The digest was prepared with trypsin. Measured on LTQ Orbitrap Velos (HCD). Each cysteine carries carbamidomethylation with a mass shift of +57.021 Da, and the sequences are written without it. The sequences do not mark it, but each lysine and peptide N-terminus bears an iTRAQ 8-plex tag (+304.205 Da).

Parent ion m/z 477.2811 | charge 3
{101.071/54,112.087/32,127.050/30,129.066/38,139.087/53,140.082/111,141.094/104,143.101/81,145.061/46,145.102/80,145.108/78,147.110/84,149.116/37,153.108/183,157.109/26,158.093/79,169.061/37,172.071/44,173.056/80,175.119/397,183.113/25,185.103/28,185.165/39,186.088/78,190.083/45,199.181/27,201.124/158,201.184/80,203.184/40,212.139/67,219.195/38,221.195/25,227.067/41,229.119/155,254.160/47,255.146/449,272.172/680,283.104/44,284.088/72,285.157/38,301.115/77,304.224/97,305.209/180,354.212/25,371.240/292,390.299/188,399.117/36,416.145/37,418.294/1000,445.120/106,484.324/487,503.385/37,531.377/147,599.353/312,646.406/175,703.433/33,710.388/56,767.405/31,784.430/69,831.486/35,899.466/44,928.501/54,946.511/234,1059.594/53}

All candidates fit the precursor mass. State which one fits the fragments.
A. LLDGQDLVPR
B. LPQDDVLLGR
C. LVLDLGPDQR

A fits best.

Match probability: 0.99
Ions assigned: 101.071 is imm. Q | 112.087 is imm. R-NH3 | 145.061 is int(DG-CO) | 157.109 is y1-H2O | 158.093 is y1-NH3 | 173.056 is int(DG) | 175.119 is y1 | 186.088 is int(GQ) | 201.124 is int(LD-CO) | 229.119 is int(LD) | 254.160 is y2-H2O | 255.146 is y2-NH3 | 272.172 is y2 | 301.115 is int(DGQ) | 305.209 is tag ion | 354.212 is y3-NH3 | 371.240 is y3 | 390.299 is a1 | 416.145 is int(DGQD) | 418.294 is b1 | 484.324 is y4 | 503.385 is a2 | 531.377 is b2 | 599.353 is y5 | 646.406 is b3 | 703.433 is b4 | 710.388 is y6-NH3 | 767.405 is y7-NH3 | 784.430 is y7 | 831.486 is b5 | 899.466 is y8 | 928.501 is b6-H2O | 946.511 is b6 | 1059.594 is b7